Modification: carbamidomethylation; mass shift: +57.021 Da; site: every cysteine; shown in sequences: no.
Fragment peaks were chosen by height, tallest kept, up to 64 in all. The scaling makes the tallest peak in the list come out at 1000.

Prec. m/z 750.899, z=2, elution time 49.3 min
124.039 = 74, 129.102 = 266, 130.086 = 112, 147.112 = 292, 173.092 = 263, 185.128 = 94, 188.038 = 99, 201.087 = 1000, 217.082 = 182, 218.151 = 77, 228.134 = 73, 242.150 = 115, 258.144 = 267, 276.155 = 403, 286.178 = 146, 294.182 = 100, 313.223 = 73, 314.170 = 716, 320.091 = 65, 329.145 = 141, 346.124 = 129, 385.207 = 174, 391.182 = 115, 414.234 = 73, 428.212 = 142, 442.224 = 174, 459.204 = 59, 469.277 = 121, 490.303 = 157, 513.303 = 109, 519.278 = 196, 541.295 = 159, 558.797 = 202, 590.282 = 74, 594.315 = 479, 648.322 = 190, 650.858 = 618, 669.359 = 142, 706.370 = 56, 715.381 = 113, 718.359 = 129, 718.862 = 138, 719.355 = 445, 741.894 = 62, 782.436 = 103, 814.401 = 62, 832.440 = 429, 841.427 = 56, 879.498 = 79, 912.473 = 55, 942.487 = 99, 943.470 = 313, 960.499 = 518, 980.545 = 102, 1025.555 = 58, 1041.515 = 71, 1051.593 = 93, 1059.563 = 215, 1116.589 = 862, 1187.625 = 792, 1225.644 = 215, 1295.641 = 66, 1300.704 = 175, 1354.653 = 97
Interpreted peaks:
147.112 → y1 +K
276.155 → y2 +E
391.182 → y3 +D
519.278 → y4 +K
648.322 → y5 +E
719.355 → y6 +A
832.440 → y7 +L
960.499 → y8 +Q
1059.563 → y9 +V
1116.589 → y10 +G
558.797 → y10(2+)
1187.625 → y11 +A
594.315 → y11(2+)
1300.704 → y12 +I
650.858 → y12(2+)
715.381 → y13(2+) +E
201.087 → b2 +AE
314.170 → b3 +I
385.207 → b4 +A
442.224 → b5 +G
541.295 → b6 +V
669.359 → b7 +Q
782.436 → b8 +L
1225.644 → b12
129.102 → y1-H2O
130.086 → y1-NH3
258.144 → y2-H2O
942.487 → y8-H2O
943.470 → y8-NH3
706.370 → y13-H2O(2+)
173.092 → a2
286.178 → a3
414.234 → a5
513.303 → a6
741.894 → p-H2O(2+)
185.128 → internal IA
228.134 → internal VQ
242.150 → internal QL
Candidates:
#1 AEIAGVQLAEKDEK - secure, 99%
Elemental formula: C64H109N17O24
Monoisotopic mass: 1499.7831 Da
Backbone bonds with an ion: 13 of 13
Observed mass: 1499.783 Da
Residues whose order the peaks leave open: none

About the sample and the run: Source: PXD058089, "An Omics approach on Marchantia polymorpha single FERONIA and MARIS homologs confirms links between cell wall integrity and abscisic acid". The sample was taken from Marchantia polymorpha. Sample conditions: run type: fraction series; material: thallus with rhizoids; pooled conditions: Tak-1, Tak-2, Mpfer-1, Mpmri-1; extract: strong cation exchange fractionation; fraction: SCX fraction 6. The protein sample was treated with trypsin for digestion. Mass spectrometer: Q Exactive Plus. Fragmentation method: HCD.